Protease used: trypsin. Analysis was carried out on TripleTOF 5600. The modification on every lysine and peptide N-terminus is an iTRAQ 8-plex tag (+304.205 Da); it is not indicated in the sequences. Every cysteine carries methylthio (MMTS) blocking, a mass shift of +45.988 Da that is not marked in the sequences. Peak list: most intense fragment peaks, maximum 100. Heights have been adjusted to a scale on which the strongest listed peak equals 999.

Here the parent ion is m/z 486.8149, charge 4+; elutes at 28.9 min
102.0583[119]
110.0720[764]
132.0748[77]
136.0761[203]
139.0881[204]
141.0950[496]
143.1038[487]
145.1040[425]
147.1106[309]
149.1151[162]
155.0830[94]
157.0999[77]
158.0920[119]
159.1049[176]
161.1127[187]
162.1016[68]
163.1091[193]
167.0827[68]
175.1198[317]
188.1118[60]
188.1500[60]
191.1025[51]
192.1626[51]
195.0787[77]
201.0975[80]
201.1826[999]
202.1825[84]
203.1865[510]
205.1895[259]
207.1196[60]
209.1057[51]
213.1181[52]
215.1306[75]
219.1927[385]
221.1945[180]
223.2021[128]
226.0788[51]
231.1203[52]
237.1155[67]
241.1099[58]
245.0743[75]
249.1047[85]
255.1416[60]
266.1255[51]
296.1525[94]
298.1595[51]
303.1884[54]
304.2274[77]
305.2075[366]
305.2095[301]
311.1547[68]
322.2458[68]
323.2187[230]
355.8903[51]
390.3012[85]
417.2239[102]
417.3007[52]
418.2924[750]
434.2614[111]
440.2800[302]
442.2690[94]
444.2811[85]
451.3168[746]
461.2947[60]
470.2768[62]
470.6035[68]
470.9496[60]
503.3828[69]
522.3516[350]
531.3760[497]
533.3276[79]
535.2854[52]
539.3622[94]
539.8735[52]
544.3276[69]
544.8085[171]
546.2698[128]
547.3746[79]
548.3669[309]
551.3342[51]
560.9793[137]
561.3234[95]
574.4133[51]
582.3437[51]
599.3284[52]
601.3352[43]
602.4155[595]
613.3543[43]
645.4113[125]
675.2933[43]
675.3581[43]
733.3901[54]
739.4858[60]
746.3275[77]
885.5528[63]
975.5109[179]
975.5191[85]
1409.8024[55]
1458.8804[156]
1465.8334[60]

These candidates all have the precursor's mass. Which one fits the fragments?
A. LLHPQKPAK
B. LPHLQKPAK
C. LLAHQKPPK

Candidate C. Matched b and y fragment ions: 4 for A, 3 for B and 9 for C.

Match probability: 0.99
Ion assignments:
imm. H	110.07
intact tag	305.21
y3++	323.22
a1	390.30
b1	418.29
b5++	434.26
y1	451.32
a2	503.38
b2	531.38
y4++	539.36
y2	548.37
a3	574.41
b3	602.42
y3	645.41
b4	739.49